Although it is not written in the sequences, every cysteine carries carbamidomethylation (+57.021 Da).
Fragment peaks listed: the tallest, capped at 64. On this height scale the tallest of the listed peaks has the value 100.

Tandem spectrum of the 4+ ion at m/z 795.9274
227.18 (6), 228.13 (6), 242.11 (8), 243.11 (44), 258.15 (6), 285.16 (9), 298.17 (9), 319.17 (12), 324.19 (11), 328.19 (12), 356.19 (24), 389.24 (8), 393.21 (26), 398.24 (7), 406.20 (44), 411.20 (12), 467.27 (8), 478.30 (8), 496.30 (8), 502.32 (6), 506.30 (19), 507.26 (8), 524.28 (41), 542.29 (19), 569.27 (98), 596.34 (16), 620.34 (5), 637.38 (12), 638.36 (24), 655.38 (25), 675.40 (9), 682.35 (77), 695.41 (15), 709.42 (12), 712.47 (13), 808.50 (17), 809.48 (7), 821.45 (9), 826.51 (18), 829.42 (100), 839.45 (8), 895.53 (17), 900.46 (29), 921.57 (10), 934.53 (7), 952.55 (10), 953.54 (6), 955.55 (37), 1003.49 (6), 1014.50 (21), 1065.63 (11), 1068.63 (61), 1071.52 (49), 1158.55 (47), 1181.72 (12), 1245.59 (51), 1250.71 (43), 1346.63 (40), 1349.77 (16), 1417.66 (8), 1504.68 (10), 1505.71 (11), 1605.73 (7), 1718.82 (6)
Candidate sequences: {"NAGISVLPSIINAVILTSATSSGNAFLYSGSR": 0.99}
Modifications: none
Theoretical neutral mass: 3179.6826 Da
Error: -0.7 ppm
Share of listed intensity explained: 68%
Bonds covered: 21 of 31
Source protein: Amino acid permease/ SLC12A domain-containing protein (SMACR_09625, A0A8S8ZFP5)
Residues: 340-371
Neutral mass: 3179.680 Da
Residues whose order the peaks leave open: N1-G3, S5-V6, P8-I10, N12-A13, L16-S18, G30-R32
Peak assignments:
| m/z | ion |
|---|---|
| 319.17 | y3 |
| 406.20 | y4 |
| 569.27 | y5 |
| 682.35 | y6 |
| 829.42 | y7 |
| 900.46 | y8 |
| 1014.50 | y9 |
| 1071.52 | y10 |
| 1158.55 | y11 |
| 1245.59 | y12 |
| 1346.63 | y13 |
| 1417.66 | y14 |
| 1718.82 | y17 |
| 243.11 | b3 |
| 356.19 | b4 |
| 542.29 | b6 |
| 655.38 | b7 |
| 952.55 | b10 |
| 1065.63 | b11 |
| 1250.71 | b13 |
| 1349.77 | b14 |
| 524.28 | b6-18 |
| 638.36 | b7-17 |
| 821.45 | b9-18 |
| 934.53 | b10-18 |
| 227.18 | internal-II |
| 228.13 | internal-IN |
| 258.15 | internal-GIS |
| 285.16 | internal-NAV |
| 298.17 | internal-LPS |
| 398.24 | internal-INAV |
| 596.34 | internal-PSIINA |

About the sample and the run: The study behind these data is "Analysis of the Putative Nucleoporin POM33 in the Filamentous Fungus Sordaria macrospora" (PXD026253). The sample comes from Sordaria macrospora. The sample: material: mycelium; medium: biomalt maize medium (BMM), liquid; time: 3 days growth; extract: anti-TagRFP-T pulldown, in-gel tryptic digest. Proteolytic enzyme: trypsin. Which instrument? Q Exactive HF. The peak lists were processed by MaxQuant, which moves fragments of known charge to their 1+ m/z.